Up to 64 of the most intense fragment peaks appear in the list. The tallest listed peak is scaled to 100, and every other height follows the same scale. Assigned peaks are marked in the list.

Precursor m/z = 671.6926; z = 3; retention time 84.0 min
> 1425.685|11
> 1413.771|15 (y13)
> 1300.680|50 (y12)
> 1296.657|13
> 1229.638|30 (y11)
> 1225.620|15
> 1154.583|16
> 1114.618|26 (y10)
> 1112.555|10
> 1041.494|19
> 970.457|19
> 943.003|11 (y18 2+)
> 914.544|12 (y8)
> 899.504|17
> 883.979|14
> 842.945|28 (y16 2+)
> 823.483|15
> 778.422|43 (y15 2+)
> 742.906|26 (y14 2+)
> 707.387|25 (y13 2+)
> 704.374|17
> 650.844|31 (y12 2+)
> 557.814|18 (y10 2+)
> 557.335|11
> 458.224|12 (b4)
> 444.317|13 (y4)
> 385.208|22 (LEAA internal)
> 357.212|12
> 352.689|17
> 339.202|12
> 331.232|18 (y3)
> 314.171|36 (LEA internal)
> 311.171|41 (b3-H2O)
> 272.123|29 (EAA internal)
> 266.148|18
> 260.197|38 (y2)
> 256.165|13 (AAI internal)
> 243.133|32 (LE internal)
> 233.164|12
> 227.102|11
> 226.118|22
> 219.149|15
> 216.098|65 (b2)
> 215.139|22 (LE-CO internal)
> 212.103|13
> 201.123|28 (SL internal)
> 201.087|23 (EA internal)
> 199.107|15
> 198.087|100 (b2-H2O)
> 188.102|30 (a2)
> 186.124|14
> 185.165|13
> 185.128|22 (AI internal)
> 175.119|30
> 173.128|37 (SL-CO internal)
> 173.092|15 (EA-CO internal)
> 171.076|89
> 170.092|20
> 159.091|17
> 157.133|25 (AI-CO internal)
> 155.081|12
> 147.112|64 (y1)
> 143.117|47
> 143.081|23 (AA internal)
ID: (cam)-ASLEAAIADAEQRGELAIK
Probability: 0.85
Also possible: nothing close
Modified residues: carbamidomethylation on the N-terminus | Monoisotopic mass: 2012.0538 Da | Precursor mass error: +1.1 ppm | Explained intensity: 64% | Bonds covered: 14 of 18 | Protein: Keratin, type II cytoskeletal 8 (KRT8, P05787)

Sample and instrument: The sample derives from Homo sapiens. Sample conditions: strain: RT-112; material: cultured cells; genotype: HDAC5 overexpression (lentiviral); health: urothelial carcinoma; medium: DMEM GlutaMAX with 10% fetal calf serum. Digestion: trypsin. Instrument: Q Exactive, HCD.